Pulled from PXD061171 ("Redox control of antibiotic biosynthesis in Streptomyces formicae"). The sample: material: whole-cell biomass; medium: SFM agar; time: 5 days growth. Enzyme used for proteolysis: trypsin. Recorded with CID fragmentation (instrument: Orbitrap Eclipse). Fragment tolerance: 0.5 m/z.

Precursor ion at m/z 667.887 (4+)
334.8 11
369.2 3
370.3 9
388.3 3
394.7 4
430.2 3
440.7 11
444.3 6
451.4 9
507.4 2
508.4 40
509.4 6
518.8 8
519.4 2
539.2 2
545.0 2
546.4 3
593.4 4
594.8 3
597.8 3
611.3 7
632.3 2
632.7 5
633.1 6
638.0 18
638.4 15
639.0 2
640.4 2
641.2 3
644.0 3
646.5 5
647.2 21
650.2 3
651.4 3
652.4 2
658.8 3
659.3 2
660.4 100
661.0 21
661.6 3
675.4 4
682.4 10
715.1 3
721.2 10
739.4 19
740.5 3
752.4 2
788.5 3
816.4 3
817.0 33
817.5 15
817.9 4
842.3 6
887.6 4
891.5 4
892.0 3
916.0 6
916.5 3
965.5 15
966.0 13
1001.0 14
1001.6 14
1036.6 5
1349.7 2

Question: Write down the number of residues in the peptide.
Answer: 18 amino acid residues.

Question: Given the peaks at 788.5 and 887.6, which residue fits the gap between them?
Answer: Taking the difference yields 99.1, in agreement with valine (V), residue mass 99.1.

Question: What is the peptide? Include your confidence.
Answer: [TMTpro]-VAAGQGVK[TMTpro]PSEPTVAC[Carbamidomethyl]GK[TMTpro]
Certainty: near certain

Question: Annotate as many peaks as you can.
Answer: y_3(2+) = 334.8, y_4(2+) = 370.3, y_1 = 451.4, y_2 = 508.4, y_2 M+1 = 509.4, b_3 = 546.4, y_13(3+) = 647.2, b_8(2+) = 660.4, y_10(2+) = 675.4, y_4 = 739.4, y_4 M+1 = 740.5, b_6 = 788.5, b_11(2+) = 817.0, b_7 = 887.6, y_11(2+) = 891.5, b_14(2+) = 965.5, b_15(2+) = 1001.0, y_7 = 1036.6, y_10 = 1349.7

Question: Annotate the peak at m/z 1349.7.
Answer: Peak at m/z 1349.7, assigned y_10: the last 10 residues (PSEPTVACGK), charge 1+.

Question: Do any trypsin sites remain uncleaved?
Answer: Count: 0.